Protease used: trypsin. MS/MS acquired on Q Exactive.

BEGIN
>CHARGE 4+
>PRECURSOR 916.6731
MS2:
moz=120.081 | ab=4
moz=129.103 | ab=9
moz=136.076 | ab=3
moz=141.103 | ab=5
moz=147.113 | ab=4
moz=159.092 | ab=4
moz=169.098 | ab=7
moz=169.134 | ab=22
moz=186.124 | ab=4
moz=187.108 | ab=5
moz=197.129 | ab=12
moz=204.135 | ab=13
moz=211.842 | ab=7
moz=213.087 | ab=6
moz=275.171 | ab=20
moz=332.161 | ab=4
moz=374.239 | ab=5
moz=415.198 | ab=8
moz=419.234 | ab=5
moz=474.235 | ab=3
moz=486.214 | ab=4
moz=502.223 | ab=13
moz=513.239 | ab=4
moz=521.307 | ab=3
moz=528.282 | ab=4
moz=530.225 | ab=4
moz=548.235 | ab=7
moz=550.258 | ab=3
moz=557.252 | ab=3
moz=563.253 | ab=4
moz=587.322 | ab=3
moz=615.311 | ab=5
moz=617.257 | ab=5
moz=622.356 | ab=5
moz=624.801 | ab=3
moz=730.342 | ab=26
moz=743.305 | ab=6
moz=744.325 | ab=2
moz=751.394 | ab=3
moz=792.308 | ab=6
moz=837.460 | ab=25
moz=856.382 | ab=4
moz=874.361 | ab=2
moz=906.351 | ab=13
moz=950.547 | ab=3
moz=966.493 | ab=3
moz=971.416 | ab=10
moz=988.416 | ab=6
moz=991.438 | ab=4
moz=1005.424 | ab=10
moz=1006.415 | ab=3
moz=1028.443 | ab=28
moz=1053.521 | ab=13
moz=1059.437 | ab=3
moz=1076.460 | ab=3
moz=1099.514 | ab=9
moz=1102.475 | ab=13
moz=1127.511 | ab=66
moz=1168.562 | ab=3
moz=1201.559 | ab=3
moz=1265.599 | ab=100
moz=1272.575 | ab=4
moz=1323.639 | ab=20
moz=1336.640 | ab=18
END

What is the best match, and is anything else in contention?
#1 GQYHAGEIDGVPVPAYTDEDNVAPDSNTETFVAGK, 0.99

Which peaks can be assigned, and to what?
120.081 immonium F
129.103 y1-H2O
136.076 immonium Y
141.103 PA-CO internal
147.113 y1
169.098 PA internal
169.134 VP-CO internal
186.124 y2-H2O
187.108 y2-NH3
197.129 VP internal
204.135 y2
213.087 PD internal
275.171 y3
332.161 PAY internal
374.239 y4
486.214 b4
521.307 y5
528.282 PVPAY internal
548.235 PAYTD internal
557.252 b5
622.356 y6
624.801 y12-NH3++
743.305 b7
751.394 y7
856.382 b8
966.493 y9
971.416 b9
991.438 b19-H2O++
1028.443 b10
1053.521 y10
1099.514 a11
1127.511 b11
1168.562 y11
1265.599 y12
1323.639 b13
1336.640 y13

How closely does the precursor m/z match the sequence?
Compared with the calculated m/z (916.6735), the error amounts to -0.4 ppm.

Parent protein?
Glucose-6-phosphate 1-dehydrogenase (zwf, P54547), residues 288 to 322.

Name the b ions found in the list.
b4, b5, b7, b8, b9, b10, b11 and b13.